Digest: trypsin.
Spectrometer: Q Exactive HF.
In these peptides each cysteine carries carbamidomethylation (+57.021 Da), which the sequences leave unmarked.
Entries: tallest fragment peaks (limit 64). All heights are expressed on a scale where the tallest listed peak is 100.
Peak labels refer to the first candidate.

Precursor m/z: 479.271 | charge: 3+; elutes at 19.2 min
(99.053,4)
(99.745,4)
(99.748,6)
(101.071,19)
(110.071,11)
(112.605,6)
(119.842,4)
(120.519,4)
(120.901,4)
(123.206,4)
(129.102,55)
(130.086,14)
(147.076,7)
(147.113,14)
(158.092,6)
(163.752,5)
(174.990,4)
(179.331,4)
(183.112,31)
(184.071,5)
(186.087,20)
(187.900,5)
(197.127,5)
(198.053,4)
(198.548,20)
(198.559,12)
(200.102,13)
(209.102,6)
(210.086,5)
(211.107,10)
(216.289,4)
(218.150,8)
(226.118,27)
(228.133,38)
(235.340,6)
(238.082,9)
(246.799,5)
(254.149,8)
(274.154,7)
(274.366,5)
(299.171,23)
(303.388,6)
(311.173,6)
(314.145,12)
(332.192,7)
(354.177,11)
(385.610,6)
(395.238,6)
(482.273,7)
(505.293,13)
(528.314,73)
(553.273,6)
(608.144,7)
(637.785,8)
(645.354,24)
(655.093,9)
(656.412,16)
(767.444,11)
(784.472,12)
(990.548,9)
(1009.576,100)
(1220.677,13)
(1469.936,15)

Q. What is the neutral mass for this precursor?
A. 1434.791 Da, obtained as 3 × (m/z − 1.00728).

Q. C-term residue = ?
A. K = lysine.

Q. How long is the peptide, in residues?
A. Number of residues: 13.

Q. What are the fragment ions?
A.
| m/z | ion |
|---|---|
| 1009.576 | y9 |
| 528.314 | y5 |
| 129.102 | y1-H2O |
| 228.133 | b2 |
| 226.118 | internal QP |
| 645.354 | b12^2 |
| 299.171 | b3 |
| 186.087 | internal NA |
| 101.071 | Q immonium |
| 656.412 | y6 |
| 147.113 | y1 |
| 130.086 | y1-NH3 |
| 200.102 | internal AQ |
| 505.293 | y9^2 |
| 784.472 | y7 |
| 314.145 | internal NAQ |
| 354.177 | internal QPQ |
| 767.444 | y7-NH3 |
| 211.107 | b2-NH3 |
| 218.150 | y2 |
| 482.273 | internal PQQK |
| 332.192 | y3 |
| 158.092 | internal NA-CO |
| 311.173 | internal PVN |
| 197.127 | internal PV |

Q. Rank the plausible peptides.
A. LNAQPQQKPVNAK
Chance of being right: 0.99

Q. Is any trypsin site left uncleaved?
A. No missed sites.

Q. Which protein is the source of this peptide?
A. PDZ domain-containing protein (G4VPB3), residues 34 to 46.

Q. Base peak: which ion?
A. The ion observed at m/z 1009.576 is y9. It represents the last 9 residues (PQQKPVNAK), charge 1+.